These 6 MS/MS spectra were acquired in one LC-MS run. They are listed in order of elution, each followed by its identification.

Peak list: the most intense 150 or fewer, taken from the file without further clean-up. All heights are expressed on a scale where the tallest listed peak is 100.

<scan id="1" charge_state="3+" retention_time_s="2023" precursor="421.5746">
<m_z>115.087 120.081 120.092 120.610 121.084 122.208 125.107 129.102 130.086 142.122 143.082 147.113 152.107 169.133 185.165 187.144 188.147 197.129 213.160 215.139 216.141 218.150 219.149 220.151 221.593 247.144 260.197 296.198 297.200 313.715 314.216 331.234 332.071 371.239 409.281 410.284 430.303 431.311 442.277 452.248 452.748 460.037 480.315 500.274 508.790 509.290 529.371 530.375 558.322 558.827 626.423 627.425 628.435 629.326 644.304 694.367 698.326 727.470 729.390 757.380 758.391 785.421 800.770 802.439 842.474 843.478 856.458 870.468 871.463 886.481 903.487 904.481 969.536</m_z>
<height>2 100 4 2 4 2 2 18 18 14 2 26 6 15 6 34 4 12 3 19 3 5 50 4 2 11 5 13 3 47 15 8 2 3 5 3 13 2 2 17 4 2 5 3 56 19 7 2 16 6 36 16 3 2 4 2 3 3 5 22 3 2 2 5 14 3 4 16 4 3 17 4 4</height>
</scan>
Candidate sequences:
- FVLTEREGALK	near certain, 99%
Peak assignments: 147.113 y1, 260.197 y2, 331.234 y3, 802.439 y7, 903.487 y8, 452.248 y8²⁺, 508.790 y9²⁺, 558.322 y10²⁺, 247.144 b2, 129.102 y1-H2O, 130.086 y1-NH3, 500.274 y5-NH3, 785.421 y7-NH3, 729.390 b6-NH3, 219.149 a2, 185.165 internal VL-CO, 213.160 internal VL, 120.081 imm(F), 121.084 imm(F) 13C, 220.151 a2 13C, 452.748 y8²⁺ 13C, 509.290 y9²⁺ 13C, 558.827 y10²⁺ 13C
Looks chimeric with: LTPVVLAK [z=2] - 215.139 b2, 218.150 y2, 430.303 y4, 529.371 y5, 626.423 y6, 727.470 y7

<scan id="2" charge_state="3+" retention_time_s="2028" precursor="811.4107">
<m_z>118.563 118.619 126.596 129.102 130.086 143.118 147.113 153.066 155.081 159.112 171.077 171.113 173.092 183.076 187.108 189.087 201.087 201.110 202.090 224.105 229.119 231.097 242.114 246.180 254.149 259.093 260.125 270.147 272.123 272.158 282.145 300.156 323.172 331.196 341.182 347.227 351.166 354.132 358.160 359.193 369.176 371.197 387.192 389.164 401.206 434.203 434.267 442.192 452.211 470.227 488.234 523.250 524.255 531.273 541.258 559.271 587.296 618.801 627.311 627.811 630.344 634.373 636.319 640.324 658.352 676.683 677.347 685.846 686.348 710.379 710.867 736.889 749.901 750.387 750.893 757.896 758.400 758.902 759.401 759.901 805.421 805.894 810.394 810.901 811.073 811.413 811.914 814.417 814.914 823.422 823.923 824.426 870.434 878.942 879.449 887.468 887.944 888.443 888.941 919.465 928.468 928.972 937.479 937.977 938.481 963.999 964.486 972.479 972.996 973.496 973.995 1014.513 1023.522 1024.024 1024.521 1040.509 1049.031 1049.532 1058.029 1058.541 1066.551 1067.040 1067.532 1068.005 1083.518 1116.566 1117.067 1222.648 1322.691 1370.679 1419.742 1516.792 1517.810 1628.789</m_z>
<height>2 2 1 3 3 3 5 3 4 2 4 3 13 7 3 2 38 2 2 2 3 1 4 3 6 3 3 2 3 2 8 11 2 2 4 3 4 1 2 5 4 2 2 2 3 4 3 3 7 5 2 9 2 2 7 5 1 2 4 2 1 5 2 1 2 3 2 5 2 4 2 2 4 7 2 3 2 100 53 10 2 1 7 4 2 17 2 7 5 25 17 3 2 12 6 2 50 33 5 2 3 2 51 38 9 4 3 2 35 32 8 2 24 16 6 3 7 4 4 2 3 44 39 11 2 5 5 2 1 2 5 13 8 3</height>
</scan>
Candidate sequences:
- EAVSTAVEEPPTTQRSDSLSTVK	near certain, 99%
Peak assignments: 147.113 y1, 246.180 y2, 347.227 y3, 634.373 y6, 1322.691 y12, 1419.742 y13, 710.379 y13²⁺, 1516.792 y14, 758.902 y14²⁺, 823.422 y15²⁺, 887.944 y16²⁺, 937.479 y17²⁺, 972.996 y18²⁺, 1023.522 y19²⁺, 1067.040 y20²⁺, 1116.566 y21²⁺, 201.087 b2, 300.156 b3, 387.192 b4, 488.234 b5, 559.271 b6, 129.102 y1-H2O, 130.086 y1-NH3, 749.901 y14-H2O²⁺, 750.387 y14-NH3²⁺, 814.417 y15-H2O²⁺, 878.942 y16-H2O²⁺, 928.468 y17-H2O²⁺, 963.999 y18-H2O²⁺, 964.486 y18-NH3²⁺, 1014.513 y19-H2O²⁺, 1058.029 y20-H2O²⁺, 183.076 b2-H2O, 282.145 b3-H2O, 369.176 b4-H2O, 470.227 b5-H2O, 541.258 b6-H2O, 640.324 b7-H2O, 173.092 a2, 272.158 a3, 359.193 a4, 811.413 prec³⁺, 143.118 internal AV-CO, 159.112 internal VS-CO, 171.077 internal ST-H2O, 171.113 internal AV, 187.108 internal VS, 189.087 internal ST, 229.119 internal VE, 231.097 internal EE-CO, 242.114 internal STA-H2O, 259.093 internal EE, 260.125 internal STA, 358.160 internal VEE, 401.206 internal TAVE, 202.090 b2 13C, 750.893 y14-NH3²⁺ 13C, 759.401 y14²⁺ 13C, 759.901 y14²⁺ 13C2, 814.914 y15-H2O²⁺ 13C, 823.923 y15²⁺ 13C, 824.426 y15²⁺ 13C2, 879.449 y16-H2O²⁺ 13C, 888.443 y16²⁺ 13C, 888.941 y16²⁺ 13C2, 928.972 y17-H2O²⁺ 13C, 937.977 y17²⁺ 13C, 938.481 y17²⁺ 13C2, 973.496 y18²⁺ 13C, 973.995 y18²⁺ 13C2, 1024.024 y19²⁺ 13C, 1024.521 y19²⁺ 13C2, 1117.067 y21²⁺ 13C

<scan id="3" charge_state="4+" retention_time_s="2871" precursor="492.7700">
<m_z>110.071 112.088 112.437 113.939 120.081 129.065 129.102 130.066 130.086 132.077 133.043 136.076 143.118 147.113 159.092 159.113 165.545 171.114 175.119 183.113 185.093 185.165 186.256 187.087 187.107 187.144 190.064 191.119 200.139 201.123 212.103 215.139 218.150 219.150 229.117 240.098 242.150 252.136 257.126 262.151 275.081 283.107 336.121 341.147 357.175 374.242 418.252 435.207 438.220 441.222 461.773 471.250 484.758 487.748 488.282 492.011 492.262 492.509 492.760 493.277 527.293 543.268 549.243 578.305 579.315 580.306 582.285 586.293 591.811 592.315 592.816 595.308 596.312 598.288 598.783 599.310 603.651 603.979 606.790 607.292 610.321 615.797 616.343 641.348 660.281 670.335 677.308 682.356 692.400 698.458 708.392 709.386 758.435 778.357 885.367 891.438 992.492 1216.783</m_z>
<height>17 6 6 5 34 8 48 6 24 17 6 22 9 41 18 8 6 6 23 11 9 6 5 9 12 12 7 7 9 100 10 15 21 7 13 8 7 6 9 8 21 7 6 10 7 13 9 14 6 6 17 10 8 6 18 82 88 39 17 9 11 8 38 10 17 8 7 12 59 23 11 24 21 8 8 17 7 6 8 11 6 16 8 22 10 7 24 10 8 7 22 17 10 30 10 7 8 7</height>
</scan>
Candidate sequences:
- KLETLLHSMEVAQNGVAK	near certain, 99%
Peak assignments: 147.113 y1, 218.150 y2, 159.113 y3²⁺, 374.242 y4, 488.282 y5, 616.343 y6, 418.252 b7²⁺, 461.773 b8²⁺, 527.293 b9²⁺, 591.811 b10²⁺, 641.348 b11²⁺, 129.102 y1-H2O, 130.086 y1-NH3, 200.139 y2-H2O, 201.123 y2-NH3, 471.250 y5-NH3, 599.310 y6-NH3, 110.071 imm(H), 592.315 b10²⁺ 13C, 592.816 b10²⁺ 13C2

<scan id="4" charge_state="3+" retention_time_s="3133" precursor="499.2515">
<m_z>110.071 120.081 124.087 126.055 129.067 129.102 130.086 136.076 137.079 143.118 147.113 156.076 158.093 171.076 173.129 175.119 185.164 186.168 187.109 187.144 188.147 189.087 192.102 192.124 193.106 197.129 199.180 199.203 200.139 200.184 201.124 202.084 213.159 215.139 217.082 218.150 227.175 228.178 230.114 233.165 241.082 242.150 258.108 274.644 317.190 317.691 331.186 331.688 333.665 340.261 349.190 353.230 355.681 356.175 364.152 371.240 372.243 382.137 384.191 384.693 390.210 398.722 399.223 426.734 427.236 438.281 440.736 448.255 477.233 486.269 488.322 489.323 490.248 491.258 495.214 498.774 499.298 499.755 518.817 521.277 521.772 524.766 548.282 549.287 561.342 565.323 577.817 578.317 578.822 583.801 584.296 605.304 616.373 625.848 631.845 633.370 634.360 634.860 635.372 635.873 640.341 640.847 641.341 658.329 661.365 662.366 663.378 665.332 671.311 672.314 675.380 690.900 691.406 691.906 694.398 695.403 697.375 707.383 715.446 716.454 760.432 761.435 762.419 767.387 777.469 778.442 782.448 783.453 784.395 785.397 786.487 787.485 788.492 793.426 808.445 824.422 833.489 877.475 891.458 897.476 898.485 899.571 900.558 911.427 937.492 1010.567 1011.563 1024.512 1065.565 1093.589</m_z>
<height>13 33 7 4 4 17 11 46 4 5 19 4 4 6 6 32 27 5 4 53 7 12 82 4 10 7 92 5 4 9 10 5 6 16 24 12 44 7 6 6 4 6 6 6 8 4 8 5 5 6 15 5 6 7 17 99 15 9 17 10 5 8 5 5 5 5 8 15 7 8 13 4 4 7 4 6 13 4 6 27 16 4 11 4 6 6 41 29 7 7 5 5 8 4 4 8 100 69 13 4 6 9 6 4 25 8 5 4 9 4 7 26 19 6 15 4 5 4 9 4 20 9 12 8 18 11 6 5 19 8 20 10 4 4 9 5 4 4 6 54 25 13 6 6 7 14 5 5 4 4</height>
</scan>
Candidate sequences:
- SEFLQESNLVMAK	very likely, 90%
Peak assignments: 147.113 y1, 218.150 y2, 349.190 y3, 448.255 y4, 561.342 y5, 675.380 y6, 762.419 y7, 891.458 y8, 640.341 y11²⁺, 217.082 b2, 364.152 b3, 477.233 b4, 129.102 y1-H2O, 130.086 y1-NH3, 200.139 y2-H2O, 201.124 y2-NH3, 189.087 a2, 120.081 imm(F), 640.847 y11²⁺ 13C

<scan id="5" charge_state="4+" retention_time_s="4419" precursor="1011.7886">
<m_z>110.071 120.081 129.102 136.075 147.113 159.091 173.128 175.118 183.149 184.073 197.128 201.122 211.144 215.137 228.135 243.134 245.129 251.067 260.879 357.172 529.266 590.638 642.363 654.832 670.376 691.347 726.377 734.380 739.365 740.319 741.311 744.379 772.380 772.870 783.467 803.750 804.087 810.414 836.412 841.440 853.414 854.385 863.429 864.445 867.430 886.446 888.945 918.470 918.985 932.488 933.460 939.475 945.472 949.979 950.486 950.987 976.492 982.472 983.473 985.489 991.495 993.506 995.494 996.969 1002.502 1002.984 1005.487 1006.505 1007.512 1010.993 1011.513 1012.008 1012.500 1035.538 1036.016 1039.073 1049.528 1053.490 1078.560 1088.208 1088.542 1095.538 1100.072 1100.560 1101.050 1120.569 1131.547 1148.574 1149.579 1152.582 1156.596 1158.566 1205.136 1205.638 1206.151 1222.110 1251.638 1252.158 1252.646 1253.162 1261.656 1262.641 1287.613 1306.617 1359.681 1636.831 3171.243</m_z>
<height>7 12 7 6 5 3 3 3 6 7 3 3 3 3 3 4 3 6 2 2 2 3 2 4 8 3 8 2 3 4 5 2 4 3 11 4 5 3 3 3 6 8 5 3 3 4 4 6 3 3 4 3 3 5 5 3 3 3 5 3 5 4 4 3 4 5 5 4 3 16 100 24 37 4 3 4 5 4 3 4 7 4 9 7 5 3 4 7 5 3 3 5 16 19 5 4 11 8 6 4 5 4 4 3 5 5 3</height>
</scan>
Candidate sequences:
- DKAELILPNGQEVDIPISYLTSVSSLIVWHPANPAEK	very likely, 90%
Peak assignments: 147.113 y1, 726.377 y7, 863.429 y8, 1049.528 y9, 1148.574 y10, 1261.656 y11, 918.470 y17²⁺, 1100.072 y20²⁺, 1156.596 y21²⁺, 1205.136 y22²⁺, 803.750 y22³⁺, 841.440 y23³⁺, 670.376 b6, 783.467 b7, 654.832 b12²⁺, 129.102 y1-H2O, 1131.547 y10-NH3, 357.172 internal QEV, 110.071 imm(H), 136.075 imm(Y), 159.091 imm(W), 804.087 y22³⁺ 13C, 1149.579 y10 13C, 1205.638 y22²⁺ 13C

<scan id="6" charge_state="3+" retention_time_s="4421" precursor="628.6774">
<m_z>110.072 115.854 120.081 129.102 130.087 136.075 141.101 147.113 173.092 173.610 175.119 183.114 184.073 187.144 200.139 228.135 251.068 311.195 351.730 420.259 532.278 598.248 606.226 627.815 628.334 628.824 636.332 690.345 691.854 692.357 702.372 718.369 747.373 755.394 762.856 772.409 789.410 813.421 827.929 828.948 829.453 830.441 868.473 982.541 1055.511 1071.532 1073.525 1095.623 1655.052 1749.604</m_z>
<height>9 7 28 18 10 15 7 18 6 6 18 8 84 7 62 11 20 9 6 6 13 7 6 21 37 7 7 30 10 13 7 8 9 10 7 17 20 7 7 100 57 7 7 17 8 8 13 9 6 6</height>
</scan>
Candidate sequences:
- NIIERLQDIVSALEDR	very likely, 90%
Peak assignments: 175.119 y1, 532.278 y4, 690.345 y6, 789.410 y7, 772.409 y13²⁺, 828.948 y14²⁺, 228.135 b2, 982.541 b8, 1095.623 b9, 200.139 a2, 829.453 y14²⁺ 13C

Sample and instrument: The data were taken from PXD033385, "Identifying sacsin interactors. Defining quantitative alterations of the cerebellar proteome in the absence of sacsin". Species in the dataset: Homo sapiens and Mus musculus. Sample details: strain: C57BL/6; material: cerebellum; genotype: Sacs knockout; extract: whole tissue lysate (8 M urea); method: Orbitrap Exploris 480. The protein sample was treated with trypsin for digestion. Fragmentation method: HCD.